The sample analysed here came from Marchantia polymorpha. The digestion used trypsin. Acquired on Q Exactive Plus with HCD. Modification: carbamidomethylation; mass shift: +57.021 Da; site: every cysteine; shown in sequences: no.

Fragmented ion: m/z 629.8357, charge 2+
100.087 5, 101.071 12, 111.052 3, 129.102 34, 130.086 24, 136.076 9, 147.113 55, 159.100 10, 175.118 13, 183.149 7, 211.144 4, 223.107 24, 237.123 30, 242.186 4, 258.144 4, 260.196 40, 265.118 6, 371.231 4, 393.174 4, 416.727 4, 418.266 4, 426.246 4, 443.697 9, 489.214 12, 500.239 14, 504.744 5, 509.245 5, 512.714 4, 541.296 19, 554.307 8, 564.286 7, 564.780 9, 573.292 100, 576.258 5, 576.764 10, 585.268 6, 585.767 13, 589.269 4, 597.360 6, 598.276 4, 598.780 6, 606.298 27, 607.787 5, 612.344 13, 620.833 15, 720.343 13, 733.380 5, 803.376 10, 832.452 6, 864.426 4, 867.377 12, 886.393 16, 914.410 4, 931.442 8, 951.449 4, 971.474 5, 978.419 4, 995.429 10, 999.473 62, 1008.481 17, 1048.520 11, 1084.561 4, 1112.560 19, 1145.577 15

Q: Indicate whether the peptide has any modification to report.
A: None.

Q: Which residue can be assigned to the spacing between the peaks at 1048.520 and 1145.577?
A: A gap of 97.057 fits proline (P), residue mass 97.053.

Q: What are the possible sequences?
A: {"IPTDRETGEIK": "99%"}

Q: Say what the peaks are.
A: y(1)-H2O+ (129.102) | y(1)-NH3+ (130.086) | y(1)+ (147.113) | a(2)+ (183.149) | b(2)+ (211.144) | y(2)-H2O+ (242.186) | y(2)+ (260.196) | y(3)-H2O+ (371.231) | y(7)++ (416.727) | b(9)++ (500.239) | y(10)-H2O++ (564.286) | y(10)-NH3++ (564.780) | y(10)++ (573.292) | prec-H2O++ (620.833) | y(7)+ (832.452) | a(9)+ (971.474) | b(9)+ (999.473) | y(9)+ (1048.520) | a(10)+ (1084.561) | b(10)+ (1112.560) | y(10)+ (1145.577)
Likely also present: TYQM[+15.9949]NPGNYR (2+), giving y(1)+ (175.118) | b(2)+ (265.118) | b(3)+ (393.174) | y(4)+ (509.245) | y(5)+ (606.298) | y(6)+ (720.343) | y(7)+ (867.377) | y(8)+ (995.429)